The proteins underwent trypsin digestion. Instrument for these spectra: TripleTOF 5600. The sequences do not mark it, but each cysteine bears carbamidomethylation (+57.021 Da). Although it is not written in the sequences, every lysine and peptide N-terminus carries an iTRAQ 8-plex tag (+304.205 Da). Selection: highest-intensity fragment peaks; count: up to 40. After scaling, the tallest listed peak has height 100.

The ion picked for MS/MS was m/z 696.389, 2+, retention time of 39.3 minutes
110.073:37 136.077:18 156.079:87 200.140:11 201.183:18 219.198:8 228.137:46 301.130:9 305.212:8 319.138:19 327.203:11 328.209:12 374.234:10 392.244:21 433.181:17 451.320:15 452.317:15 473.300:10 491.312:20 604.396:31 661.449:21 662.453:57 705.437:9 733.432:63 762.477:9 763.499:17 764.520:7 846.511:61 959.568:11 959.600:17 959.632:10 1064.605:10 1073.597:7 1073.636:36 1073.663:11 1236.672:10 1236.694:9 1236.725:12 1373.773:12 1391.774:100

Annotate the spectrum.
- y1, 156.079
- y2, 319.138
- y3, 433.181
- b1, 392.244
- b2, 491.312
- b3, 604.396
- b4, 733.432
- b5, 846.511
- b6, 959.600
- b7, 1073.663
- b8, 1236.725
- y2-H2O, 301.130
- b2-H2O, 473.300
- precursor, 1391.774
- imm H, 110.073
- imm Y, 136.077
- tag ion, 305.212

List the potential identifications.
SVLELLNYH - very high